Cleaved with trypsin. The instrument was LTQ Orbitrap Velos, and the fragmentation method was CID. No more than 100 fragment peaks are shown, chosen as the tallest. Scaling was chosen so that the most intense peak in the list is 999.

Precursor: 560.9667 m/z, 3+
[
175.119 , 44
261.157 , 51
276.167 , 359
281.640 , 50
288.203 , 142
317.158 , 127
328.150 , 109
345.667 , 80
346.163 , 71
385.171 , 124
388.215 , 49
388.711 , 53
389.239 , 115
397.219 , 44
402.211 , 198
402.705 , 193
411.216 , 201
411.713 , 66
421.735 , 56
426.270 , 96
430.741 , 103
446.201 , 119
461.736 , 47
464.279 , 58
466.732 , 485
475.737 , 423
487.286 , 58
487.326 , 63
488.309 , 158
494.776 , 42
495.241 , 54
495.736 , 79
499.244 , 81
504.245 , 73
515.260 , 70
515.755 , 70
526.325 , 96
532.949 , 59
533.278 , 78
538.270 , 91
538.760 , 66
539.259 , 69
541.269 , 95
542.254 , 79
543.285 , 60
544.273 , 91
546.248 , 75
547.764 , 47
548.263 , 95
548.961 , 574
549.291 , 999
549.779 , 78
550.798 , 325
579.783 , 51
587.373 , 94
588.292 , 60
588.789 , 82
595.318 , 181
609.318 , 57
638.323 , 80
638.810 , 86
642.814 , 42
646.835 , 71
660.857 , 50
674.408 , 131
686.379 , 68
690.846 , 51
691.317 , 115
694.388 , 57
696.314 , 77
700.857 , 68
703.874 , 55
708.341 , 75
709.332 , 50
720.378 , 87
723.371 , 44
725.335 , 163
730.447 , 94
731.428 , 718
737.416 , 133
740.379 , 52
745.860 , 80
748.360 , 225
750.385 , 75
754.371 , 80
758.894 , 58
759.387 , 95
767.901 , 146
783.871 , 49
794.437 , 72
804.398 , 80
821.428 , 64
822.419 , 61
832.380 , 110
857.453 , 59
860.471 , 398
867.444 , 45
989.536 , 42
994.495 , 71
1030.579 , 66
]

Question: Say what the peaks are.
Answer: 281.640 is b5-H2O++, 317.158 is b6-H2O++, 345.667 is b7-H2O++, 346.163 is b7-NH3++, 389.239 is y3+, 402.211 is b8-H2O++, 402.705 is b8-NH3++, 411.216 is b8++, 421.735 is y8-H2O++, 430.741 is y8++, 466.732 is b9-H2O++, 475.737 is b9++, 487.286 is y9++, 488.309 is y4+, 495.241 is b10-H2O++, 495.736 is b10-NH3++, 504.245 is b10++, 538.760 is b11-H2O++, 539.259 is b11-H2O++ iso1, 547.764 is b11++, 587.373 is y5+, 588.292 is b12-H2O++, 588.789 is b12-NH3++, 638.323 is b13-NH3++, 646.835 is b13++, 674.408 is y6+, 691.317 is b7-NH3+, 708.341 is b7+, 720.378 is y14++, 731.428 is y7+, 758.894 is b15-H2O++, 759.387 is b15-NH3++, 767.901 is b15++, 804.398 is b8-NH3+, 821.428 is b8+, 860.471 is y8+, 1030.579 is y10+

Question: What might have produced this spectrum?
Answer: {"QISHNAGLEGSVVLQ(deam)K": "98%"}

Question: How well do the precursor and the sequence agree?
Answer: Since the calculated m/z is 560.9687, the error works out to -3.6 ppm.

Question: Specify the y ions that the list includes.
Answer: y3, y4, y5, y6, y7, y8, y9, y10 and y14.

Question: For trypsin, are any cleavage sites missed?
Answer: Missed cleavages: none.